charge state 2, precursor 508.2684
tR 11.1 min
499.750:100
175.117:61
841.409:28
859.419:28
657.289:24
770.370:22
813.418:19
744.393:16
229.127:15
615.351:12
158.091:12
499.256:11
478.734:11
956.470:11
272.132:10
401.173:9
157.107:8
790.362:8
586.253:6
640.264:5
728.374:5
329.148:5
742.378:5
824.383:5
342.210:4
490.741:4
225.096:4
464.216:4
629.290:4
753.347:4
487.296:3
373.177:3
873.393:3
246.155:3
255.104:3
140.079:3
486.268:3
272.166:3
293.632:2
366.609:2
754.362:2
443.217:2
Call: RDEQGALAR - 0.99
Formula: C40H70N16O15
Calculated monoisotopic mass: 1014.5207 Da
Error: +1.6 ppm
Share of listed intensity explained: 87%
Cleavages seen: 8 of 8
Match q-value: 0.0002
Neutral mass: 1014.522 Da
Residues whose order the peaks leave open: none
Labelled peaks: y1 at 175.117, y2 at 246.155, y5 at 487.296, y6 at 615.351, y7 at 744.393, y8 at 859.419, b2 at 272.132, b3 at 401.173, b5 at 586.253, b5 2+ at 293.632, b6 at 657.289, b6 2+ at 329.148, b7 at 770.370, b8 at 841.409, y1-H2O at 157.107, y1-NH3 at 158.091, y2-NH3 at 229.127, y3-NH3 at 342.210, b2-NH3 at 255.104, b6-NH3 at 640.264, b7-NH3 at 753.347, b8-NH3 at 824.383, a3 at 373.177, a6 at 629.290, a7 at 742.378, a8 at 813.418, precursor-H2O 2+ at 499.256, precursor-NH3 2+ at 499.750

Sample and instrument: The protease here was trypsin. Instrument: Orbitrap Exploris 480 (fragmentation by HCD).